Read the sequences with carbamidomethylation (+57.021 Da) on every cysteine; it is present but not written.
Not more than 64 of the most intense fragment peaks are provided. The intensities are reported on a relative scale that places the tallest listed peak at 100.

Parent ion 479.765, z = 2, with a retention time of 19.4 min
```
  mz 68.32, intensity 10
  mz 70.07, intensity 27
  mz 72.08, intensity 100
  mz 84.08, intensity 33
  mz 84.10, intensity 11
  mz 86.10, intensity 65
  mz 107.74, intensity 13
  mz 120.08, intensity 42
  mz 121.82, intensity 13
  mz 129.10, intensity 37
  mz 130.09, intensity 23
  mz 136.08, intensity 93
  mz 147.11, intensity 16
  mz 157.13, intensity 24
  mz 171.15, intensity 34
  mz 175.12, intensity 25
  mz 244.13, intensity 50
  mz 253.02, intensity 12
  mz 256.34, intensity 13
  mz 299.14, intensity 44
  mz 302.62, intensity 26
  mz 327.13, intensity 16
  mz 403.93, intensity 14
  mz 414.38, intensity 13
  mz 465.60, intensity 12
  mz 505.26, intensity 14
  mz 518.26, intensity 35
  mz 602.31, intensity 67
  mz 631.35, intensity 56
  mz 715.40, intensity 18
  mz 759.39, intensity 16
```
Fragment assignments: 147.11 is y1 +K, 505.26 is y5, 602.31 is y6 +P, 715.40 is y7 +L, 244.13 is b3 +SGV, 129.10 is y1-18, 130.09 is y1-17, 70.07 is immonium P, 72.08 is immonium V, 84.08 is immonium K-17, 86.10 is immonium L/I
Proposed peptides:
#1 SGVLPGETAK 90%
PTMs: none
Calculated monoisotopic mass: 957.5131 Da
Source protein: Actin cytoskeleton-regulatory complex protein END3 (ASPBRDRAFT_193607, A0A1L9UTR0)
Residues: 156-165
Protein's organism: Aspergillus brasiliensis

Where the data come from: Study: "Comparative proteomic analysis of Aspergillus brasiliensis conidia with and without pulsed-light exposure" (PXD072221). Species of origin: Aspergillus brasiliensis CBS 101740. Sample details: strain: CBS 101740; material: conidia; treatment: pulsed light; dose: 1.24 J/cm2. Peptides were produced with trypsin as the protease. Data were collected on Q Exactive HF.